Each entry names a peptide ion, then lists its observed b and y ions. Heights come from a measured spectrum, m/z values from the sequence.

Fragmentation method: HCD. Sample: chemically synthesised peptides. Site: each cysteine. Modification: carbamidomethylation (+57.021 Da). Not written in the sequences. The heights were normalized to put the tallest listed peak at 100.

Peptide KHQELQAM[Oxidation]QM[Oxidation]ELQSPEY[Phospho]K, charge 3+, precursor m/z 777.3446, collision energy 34
147.113 | 7 "y1";
266.161 | 16 "b2";
308.623 | 4 "y4^2+";
382.706 | 5 "b6^2+";
390.142 | 62 "y2";
394.220 | 9 "b3";
418.225 | 12 "b7^2+";
491.742 | 9 "b8^2+";
519.185 | 9 "y3";
523.262 | 10 "b4";
537.231 | 2 "y8^2+";
555.772 | 19 "b9^2+";
616.238 | 100 "y4";
629.289 | 10 "b10^2+";
636.346 | 14 "b5";
693.811 | 19 "b11^2+";
703.270 | 76 "y5";
750.353 | 14 "b12^2+";
764.405 | 18 "b6";
831.328 | 3 "y6";
835.442 | 15 "b7";
944.412 | 18 "y7";
982.477 | 9 "b8";
1073.455 | 8 "y8";
1220.490 | 4 "y9"

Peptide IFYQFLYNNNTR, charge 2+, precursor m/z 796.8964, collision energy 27
175.119 | 5 "y1";
261.160 | 85 "b2";
276.167 | 6 "y2";
390.210 | 7 "y3";
424.223 | 19 "b3";
504.252 | 16 "y4";
521.259 | 2 "y8^2+";
552.282 | 19 "b4";
585.289 | 5 "y9^2+";
618.295 | 50 "y5";
666.820 | 11 "y10^2+";
699.350 | 18 "b5";
740.354 | 1 "y11^2+";
781.359 | 100 "y6";
812.434 | 6 "b6";
894.443 | 79 "y7";
975.497 | 2 "b7";
1041.511 | 96 "y8";
1169.570 | 35 "y9";
1332.633 | 32 "y10";
1479.702 | 3 "y11"

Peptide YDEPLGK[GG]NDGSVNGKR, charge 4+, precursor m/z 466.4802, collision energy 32
175.119 | 45 "y1";
237.643 | 8 "y4^2+";
279.098 | 69 "b2";
359.204 | 42 "y7^2+";
360.235 | 26 "y3";
408.140 | 16 "b3";
416.717 | 24 "y8^2+";
473.739 | 33 "y9^2+";
474.278 | 100 "y4";
485.927 | 51 "y13^3+";
505.193 | 12 "b4";
573.347 | 30 "y5";
594.808 | 55 "y10^2+";
623.318 | 66 "y11^2+";
660.379 | 21 "y6";
679.860 | 27 "y12^2+";
717.400 | 56 "y7";
728.387 | 62 "y13^2+";
832.427 | 28 "y8";
946.470 | 23 "y9"

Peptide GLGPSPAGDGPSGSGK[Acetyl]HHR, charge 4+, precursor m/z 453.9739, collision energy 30
171.113 | 27 "b2";
175.119 | 22 "y1";
225.122 | 2 "y3^2+";
228.134 | 9 "b3";
310.175 | 2 "y4^2+";
312.178 | 25 "y2";
325.187 | 2 "b4";
335.506 | 36 "y9^3+";
338.686 | 2 "y5^2+";
354.513 | 3 "y10^3+";
382.202 | 16 "y6^2+";
410.712 | 32 "y7^2+";
412.219 | 18 "b5";
449.237 | 22 "y3";
454.228 | 100 "y8^2+";
467.892 | 46 "y14^3+";
502.755 | 55 "y9^2+";
509.272 | 9 "b6";
531.265 | 66 "y10^2+";
580.309 | 12 "b7";
588.779 | 12 "y11^2+";
617.290 | 49 "y12^2+";
637.330 | 3 "b8";
652.808 | 28 "y13^2+";
676.364 | 13 "y5";
701.335 | 41 "y14^2+";
744.851 | 16 "y15^2+";
763.396 | 11 "y6";
809.379 | 2 "b10";
820.417 | 14 "y7";
907.449 | 12 "y8";
1061.524 | 4 "y10"

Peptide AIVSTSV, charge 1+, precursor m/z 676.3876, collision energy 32
118.086 | 2 "y1";
185.128 | 100 "b2";
205.118 | 48 "y2";
284.197 | 52 "b3";
306.166 | 15 "y3";
371.229 | 23 "b4";
393.198 | 14 "y4";
472.277 | 3 "b5";
492.266 | 7 "y5";
559.309 | 2 "b6"

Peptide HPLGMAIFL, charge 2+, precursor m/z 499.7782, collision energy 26
132.102 | 22 "y1";
235.119 | 11 "b2";
279.170 | 59 "y2";
304.155 | 2 "b6^2+";
360.697 | 2 "b7^2+";
434.231 | 1 "b8^2+";
536.265 | 3 "b5";
607.302 | 33 "b6";
720.386 | 100 "b7";
867.455 | 27 "b8"

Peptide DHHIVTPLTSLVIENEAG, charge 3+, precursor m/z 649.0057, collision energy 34
147.076 | 100 "y2";
253.093 | 34 "b2";
276.119 | 3 "y3";
301.656 | 5 "b5^2+";
352.180 | 14 "b6^2+";
390.152 | 68 "b3";
400.706 | 39 "b7^2+";
457.248 | 58 "b8^2+";
503.236 | 58 "b4";
507.772 | 39 "b9^2+";
519.205 | 3 "y5";
551.288 | 51 "b10^2+";
602.305 | 59 "b5";
607.830 | 47 "b11^2+";
632.289 | 5 "y6";
657.364 | 58 "b12^2+";
703.352 | 59 "b6";
713.906 | 14 "b13^2+";
731.357 | 2 "y7";
800.405 | 3 "b7";
835.449 | 3 "b15^2+";
846.962 | 3 "y16^2+";
899.970 | 3 "b16^2+";
913.489 | 20 "b8";
915.491 | 3 "y17^2+";
1014.537 | 5 "b9";
1101.569 | 10 "b10";
1214.653 | 8 "b11";
1313.721 | 10 "b12"

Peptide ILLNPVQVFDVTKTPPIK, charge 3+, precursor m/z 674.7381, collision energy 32
147.113 | 16 "y1";
227.175 | 100 "b2";
260.197 | 2 "y2";
340.259 | 13 "b3";
357.250 | 7 "y3";
442.284 | 2 "y8^2+";
454.302 | 72 "y4";
499.798 | 1 "y9^2+";
555.350 | 12 "y5";
573.332 | 5 "y10^2+";
622.866 | 6 "y11^2+";
683.445 | 7 "y6";
686.895 | 25 "y12^2+";
736.430 | 10 "y13^2+";
784.493 | 14 "y7";
784.956 | 95 "y14^2+";
841.977 | 25 "y15^2+";
883.561 | 8 "y8";
898.519 | 18 "y16^2+";
955.062 | 5 "y17^2+";
998.588 | 16 "y9";
1145.656 | 32 "y10";
1244.725 | 19 "y11";
1372.783 | 11 "y12"